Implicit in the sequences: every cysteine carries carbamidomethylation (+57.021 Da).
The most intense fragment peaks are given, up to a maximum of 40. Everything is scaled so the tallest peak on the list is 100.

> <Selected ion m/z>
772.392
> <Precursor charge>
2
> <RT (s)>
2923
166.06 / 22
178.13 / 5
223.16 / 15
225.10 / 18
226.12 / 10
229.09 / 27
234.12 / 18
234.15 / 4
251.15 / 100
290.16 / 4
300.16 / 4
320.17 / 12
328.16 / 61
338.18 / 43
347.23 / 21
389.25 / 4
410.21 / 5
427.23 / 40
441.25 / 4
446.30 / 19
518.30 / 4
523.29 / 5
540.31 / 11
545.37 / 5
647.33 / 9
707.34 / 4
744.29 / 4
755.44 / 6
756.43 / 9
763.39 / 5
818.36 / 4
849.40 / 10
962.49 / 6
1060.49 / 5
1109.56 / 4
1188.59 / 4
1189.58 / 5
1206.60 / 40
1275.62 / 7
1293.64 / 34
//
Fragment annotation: 389.25: y3, 518.30: y4, 647.33: y5, 849.40: y7, 962.49: y8, 1109.56: y9, 1206.60: y10, 1293.64: y11, 251.15: b2, 338.18: b3, 1188.59: y10-H2O, 1189.58: y10-NH3, 1275.62: y11-H2O, 707.34: y12-NH3^2+, 320.17: b3-H2O, 223.16: a2, 763.39: parent-H2O^2+, 225.10: int. HS
Putative IDs:
1. LHSPFLSDEENKK 0.99
Monoisotopic mass: 1542.7678 Da; Matched intensity: 53%; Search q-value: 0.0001; Order not fixed by the main ion series: L1-H2, S7-D8, N11-K13

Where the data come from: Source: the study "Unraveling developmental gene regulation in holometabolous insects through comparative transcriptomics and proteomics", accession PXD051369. Taxonomy: Bombyx mori. Digestion enzyme: trypsin. Fragment spectra were generated by HCD and measured on Orbitrap Exploris 480.